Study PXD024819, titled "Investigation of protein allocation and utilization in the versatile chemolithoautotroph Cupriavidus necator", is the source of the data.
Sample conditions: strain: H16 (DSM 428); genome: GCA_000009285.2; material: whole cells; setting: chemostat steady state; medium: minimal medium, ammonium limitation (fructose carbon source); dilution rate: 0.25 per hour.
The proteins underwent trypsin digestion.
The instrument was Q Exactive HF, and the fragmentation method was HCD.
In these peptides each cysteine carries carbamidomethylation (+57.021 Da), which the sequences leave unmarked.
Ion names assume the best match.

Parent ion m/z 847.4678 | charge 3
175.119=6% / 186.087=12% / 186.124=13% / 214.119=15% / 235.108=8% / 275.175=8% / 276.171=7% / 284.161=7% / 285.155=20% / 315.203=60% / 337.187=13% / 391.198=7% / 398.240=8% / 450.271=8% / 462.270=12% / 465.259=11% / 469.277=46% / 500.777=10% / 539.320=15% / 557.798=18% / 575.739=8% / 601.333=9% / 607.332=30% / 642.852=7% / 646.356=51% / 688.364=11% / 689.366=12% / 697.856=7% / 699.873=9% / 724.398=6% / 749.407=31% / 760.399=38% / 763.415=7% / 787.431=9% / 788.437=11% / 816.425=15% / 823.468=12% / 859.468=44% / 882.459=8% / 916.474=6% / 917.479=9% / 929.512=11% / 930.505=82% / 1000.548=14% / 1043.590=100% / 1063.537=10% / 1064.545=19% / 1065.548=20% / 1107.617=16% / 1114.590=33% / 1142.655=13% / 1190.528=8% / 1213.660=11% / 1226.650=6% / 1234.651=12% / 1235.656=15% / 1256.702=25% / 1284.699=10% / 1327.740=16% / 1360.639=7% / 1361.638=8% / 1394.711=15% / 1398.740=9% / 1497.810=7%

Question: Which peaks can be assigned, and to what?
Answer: 315.20 y3; 462.27 y4; 646.36 y6; 760.40 y7; 859.47 y8; 930.51 y9; 1043.59 y10; 1142.66 y11; 1256.70 y12; 1327.74 y13; 391.20 b3; 601.33 b5; 816.43 b7; 929.51 b8; 465.26 b8(2+); 1000.55 b9; 500.78 b9(2+); 1114.59 b10; 557.80 b10(2+); 1213.66 b11; 607.33 b11(2+); 1284.70 b12; 642.85 b12(2+); 1398.74 b13; 699.87 b13(2+); 1497.81 b14; 749.41 b14(2+); 235.11 a2; 186.09 internal AN; 186.12 internal NV-28; 214.12 internal NV; 276.17 internal FK; 285.16 internal ANV; 398.24 internal LANV; 539.32 internal PITNL

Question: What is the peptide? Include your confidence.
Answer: DFKPITNLANVANVIAVNPSFPAK, probability 99%

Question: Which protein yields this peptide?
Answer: Probable extra-cytoplasmic solute receptor (H16_A0592, Q0KE31), residues 112 to 135.

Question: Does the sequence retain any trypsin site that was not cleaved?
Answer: No site was missed.